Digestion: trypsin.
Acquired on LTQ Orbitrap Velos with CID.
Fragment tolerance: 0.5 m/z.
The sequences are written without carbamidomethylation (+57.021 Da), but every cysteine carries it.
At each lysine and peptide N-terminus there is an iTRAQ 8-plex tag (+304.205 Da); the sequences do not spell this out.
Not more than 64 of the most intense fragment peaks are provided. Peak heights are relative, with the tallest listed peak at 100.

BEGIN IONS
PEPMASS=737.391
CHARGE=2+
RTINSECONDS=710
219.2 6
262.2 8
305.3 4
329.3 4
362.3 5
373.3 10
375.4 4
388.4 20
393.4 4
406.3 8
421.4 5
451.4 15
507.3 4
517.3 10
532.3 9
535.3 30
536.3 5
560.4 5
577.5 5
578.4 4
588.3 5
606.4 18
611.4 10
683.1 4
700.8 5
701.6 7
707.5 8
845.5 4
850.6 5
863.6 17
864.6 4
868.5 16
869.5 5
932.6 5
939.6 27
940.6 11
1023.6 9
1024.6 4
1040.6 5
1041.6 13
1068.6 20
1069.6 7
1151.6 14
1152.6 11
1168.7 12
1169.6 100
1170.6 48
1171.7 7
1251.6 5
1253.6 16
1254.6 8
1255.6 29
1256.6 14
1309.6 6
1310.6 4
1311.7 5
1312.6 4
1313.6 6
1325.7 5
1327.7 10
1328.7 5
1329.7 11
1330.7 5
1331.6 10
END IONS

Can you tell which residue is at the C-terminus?
K (lysine).

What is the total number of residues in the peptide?
The peptide has 7 residues.

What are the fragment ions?
451.4 = y1 +K, 611.4 = y2 +C, 868.5 = y4 +EQ, 939.6 = y5 +A, 1068.6 = y6 +E, 406.3 = b1 +T, 535.3 = b2 +E, 606.4 = b3 +A, 863.6 = b5 +EQ, 1023.6 = b6 +C, 850.6 = y4-H2O, 517.3 = b2-H2O, 588.3 = b3-H2O, 845.5 = b5-H2O, 507.3 = a2, 536.3 = b2 M+1, 864.6 = b5 M+1, 869.5 = y4 M+1, 940.6 = y5 M+1, 1024.6 = b6 M+1, 1069.6 = y6 M+1

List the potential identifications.
#1 TEAEQCK (confident)